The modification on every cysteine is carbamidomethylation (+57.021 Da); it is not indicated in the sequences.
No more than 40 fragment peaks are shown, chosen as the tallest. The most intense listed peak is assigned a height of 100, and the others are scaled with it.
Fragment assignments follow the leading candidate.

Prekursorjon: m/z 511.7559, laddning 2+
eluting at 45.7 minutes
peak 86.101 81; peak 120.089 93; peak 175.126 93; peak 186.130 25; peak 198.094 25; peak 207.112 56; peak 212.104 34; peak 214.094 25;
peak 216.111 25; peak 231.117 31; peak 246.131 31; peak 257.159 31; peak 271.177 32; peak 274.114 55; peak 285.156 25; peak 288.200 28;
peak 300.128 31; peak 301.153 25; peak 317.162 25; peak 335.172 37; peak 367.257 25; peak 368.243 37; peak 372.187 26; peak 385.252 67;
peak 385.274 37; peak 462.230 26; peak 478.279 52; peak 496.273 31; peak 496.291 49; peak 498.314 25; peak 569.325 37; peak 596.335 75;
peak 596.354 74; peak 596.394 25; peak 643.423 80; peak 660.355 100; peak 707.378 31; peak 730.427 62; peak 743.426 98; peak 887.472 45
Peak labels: y4(2+) = 257.159; y2-NH3 = 271.177; y2 = 288.200; y3 = 385.252; y4-NH3 = 496.291; y5-CH4SO = 596.354; y5 = 660.355; y8-CH4SO = 887.472
Peptide call: AGSFM[Oxidation]QPLR 99%
Molecular formula: C44H71N13O13S
Mass error: -4.2 ppm
Bonds covered: 4 of 8
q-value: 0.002
Protein match: Glutamate--tRNA ligase 1 (gltX1, P96551)
Position in protein: 421-429

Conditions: Sample details: organism: Helicobacter pylori. Proteins were subjected to digestion with trypsin.